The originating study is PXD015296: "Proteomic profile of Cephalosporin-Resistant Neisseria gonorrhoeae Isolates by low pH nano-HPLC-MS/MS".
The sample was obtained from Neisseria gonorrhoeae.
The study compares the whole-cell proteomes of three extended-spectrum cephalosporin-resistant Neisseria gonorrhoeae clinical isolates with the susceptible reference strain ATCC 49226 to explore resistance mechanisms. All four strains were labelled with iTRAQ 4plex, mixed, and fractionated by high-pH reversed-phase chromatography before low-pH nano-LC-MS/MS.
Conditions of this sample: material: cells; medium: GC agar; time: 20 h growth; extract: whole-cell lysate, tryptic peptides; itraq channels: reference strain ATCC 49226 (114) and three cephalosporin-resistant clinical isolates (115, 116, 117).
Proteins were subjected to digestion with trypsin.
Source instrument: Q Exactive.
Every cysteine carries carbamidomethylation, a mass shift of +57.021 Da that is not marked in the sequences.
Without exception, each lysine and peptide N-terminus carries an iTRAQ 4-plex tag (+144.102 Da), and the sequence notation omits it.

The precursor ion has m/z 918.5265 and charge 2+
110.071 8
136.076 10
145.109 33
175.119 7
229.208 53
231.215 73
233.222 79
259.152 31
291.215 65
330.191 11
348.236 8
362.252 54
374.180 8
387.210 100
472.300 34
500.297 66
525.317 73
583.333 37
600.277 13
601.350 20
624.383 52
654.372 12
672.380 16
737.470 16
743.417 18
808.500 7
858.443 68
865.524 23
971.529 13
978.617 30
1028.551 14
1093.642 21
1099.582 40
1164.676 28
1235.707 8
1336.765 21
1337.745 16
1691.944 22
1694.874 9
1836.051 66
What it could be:
  NAGITAADLGAIVYAK	high, 99%
Molecular formula: C77[13C]6H138N20[15N]2O24 | Calculated monoisotopic mass: 1835.0396 Da | Intensity explained: 77% | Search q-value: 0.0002 | Residues the ladder does not order: none
Peak identities: 136.08 = imm Y, 145.11 = tag ion, 259.15 = b1, 291.22 = y1, 330.19 = b2, 362.25 = y2, 387.21 = b3, 472.30 = a4, 500.30 = b4, 525.32 = y3, 583.33 = b5-H2O, 601.35 = b5, 624.38 = y4, 654.37 = b6-H2O, 672.38 = b6, 737.47 = y5, 743.42 = b7, 808.50 = y6, 858.44 = b8, 865.52 = y7, 971.53 = b9, 978.62 = y8, 1028.55 = b10, 1093.64 = y9, 1099.58 = b11, 1164.68 = y10, 1235.71 = y11, 1336.77 = y12, 1836.05 = precursor